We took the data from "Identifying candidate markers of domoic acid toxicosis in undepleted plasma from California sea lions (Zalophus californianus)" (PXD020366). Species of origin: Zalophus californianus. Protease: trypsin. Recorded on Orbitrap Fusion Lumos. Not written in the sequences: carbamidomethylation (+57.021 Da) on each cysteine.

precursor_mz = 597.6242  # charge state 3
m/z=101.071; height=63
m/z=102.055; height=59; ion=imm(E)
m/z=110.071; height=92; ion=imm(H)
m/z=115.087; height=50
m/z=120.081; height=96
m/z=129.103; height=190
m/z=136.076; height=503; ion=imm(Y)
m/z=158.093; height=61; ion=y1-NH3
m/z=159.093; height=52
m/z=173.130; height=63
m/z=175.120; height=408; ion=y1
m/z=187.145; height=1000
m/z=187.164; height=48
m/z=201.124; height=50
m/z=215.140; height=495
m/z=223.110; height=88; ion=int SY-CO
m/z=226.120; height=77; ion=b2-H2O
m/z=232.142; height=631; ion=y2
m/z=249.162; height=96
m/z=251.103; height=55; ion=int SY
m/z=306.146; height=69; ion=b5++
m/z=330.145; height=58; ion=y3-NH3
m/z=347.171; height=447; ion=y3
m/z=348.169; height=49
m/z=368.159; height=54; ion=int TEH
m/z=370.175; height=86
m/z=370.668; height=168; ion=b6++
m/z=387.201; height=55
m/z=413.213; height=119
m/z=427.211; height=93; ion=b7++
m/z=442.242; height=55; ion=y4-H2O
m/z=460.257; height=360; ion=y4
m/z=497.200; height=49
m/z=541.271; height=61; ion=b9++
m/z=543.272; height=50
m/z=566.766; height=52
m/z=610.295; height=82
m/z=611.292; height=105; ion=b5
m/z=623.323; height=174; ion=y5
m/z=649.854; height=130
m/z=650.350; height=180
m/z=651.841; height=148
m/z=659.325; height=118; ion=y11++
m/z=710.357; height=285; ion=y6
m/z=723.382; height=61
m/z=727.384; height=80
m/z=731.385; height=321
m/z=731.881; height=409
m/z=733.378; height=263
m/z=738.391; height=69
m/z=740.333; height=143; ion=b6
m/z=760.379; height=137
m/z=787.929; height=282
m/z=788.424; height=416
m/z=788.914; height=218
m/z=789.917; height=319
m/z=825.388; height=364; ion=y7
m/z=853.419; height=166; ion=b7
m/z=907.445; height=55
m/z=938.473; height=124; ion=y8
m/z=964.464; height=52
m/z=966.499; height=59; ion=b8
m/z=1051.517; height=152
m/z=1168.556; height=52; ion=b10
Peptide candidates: {"DKTEHELLDSYIDGR": 0.99}
PTMs: none | Calculated monoisotopic mass: 1789.8483 Da | Explained intensity: 45% | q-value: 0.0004 | Protein's organism: Zalophus californianus | Order not shown by the fragments: D1-E4